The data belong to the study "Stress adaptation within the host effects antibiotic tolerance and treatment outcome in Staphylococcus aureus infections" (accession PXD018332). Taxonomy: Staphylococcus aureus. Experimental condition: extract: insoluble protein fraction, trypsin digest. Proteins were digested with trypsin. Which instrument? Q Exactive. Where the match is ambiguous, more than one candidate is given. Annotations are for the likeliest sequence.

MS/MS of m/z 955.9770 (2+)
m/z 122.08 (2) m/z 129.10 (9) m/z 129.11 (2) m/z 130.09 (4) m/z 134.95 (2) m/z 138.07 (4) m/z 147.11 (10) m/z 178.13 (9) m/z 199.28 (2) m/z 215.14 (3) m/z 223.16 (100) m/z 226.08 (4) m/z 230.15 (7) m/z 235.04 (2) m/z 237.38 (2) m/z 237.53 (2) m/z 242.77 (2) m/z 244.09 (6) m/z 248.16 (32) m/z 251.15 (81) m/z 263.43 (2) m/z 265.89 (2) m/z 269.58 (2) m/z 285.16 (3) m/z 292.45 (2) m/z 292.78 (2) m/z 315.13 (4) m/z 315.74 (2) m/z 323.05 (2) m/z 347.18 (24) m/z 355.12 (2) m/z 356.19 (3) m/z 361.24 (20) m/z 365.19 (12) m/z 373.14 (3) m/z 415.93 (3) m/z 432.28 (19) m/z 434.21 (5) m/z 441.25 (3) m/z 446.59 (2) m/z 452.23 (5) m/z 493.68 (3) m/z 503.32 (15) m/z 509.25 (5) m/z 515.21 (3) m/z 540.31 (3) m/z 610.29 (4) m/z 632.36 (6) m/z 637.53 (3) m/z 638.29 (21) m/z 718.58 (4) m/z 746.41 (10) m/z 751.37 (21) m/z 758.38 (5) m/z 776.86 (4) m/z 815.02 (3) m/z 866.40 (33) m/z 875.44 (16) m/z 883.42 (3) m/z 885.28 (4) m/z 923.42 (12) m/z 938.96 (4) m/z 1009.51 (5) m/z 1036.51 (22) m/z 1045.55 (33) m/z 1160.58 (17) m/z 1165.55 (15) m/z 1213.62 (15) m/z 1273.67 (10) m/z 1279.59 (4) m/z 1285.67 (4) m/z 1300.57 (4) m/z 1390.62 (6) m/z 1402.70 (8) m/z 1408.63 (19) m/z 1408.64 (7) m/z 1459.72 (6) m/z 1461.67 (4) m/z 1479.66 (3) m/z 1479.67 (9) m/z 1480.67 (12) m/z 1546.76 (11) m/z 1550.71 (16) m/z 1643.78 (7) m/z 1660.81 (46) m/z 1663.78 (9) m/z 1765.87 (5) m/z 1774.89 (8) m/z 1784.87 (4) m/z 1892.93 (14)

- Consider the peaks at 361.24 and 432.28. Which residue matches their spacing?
  The gap is 71.04, which matches alanine (A), residue mass 71.04.

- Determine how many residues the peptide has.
  It has 18 residues.

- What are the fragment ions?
  147.11 = y1+ | 248.16 = y2+ | 361.24 = y3+ | 432.28 = y4+ | 503.32 = y5+ | 632.36 = y6+ | 746.41 = y7+ | 875.44 = y8+ | 1045.55 = y10+ | 1160.58 = y11+ | 1273.67 = y12+ | 1402.70 = y13+ | 1459.72 = y14+ | 1546.76 = y15+ | 1660.81 = y16+ | 251.15 = b2+ | 365.19 = b3+ | 452.23 = b4+ | 509.25 = b5+ | 638.29 = b6+ | 751.37 = b7+ | 866.40 = b8+ | 923.42 = b9+ | 1036.51 = b10+ | 1165.55 = b11+ | 1279.59 = b12+ | 1408.64 = b13+ | 1479.67 = b14+ | 1550.71 = b15+ | 1663.78 = b16+ | 129.10 = y1-H2O+ | 130.09 = y1-NH3+ | 230.15 = y2-H2O+ | 1643.78 = y16-NH3+ | 347.18 = b3-H2O+ | 434.21 = b4-H2O+ | 1390.62 = b13-H2O+ | 1461.67 = b14-H2O+ | 223.16 = a2+ | 610.29 = a6+ | 215.14 = int. IT | 226.08 = int. EN-H2O | 244.09 = int. EN | 315.13 = int. NEA | 355.12 = int. ENE-H2O | 373.14 = int. ENE | 1480.67 = b14+ 13C

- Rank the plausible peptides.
  HINSGELDGLENEAAITK (prob. 0.99)

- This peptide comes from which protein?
  Leucine--tRNA ligase (leuS, P67512), residues 376 to 393.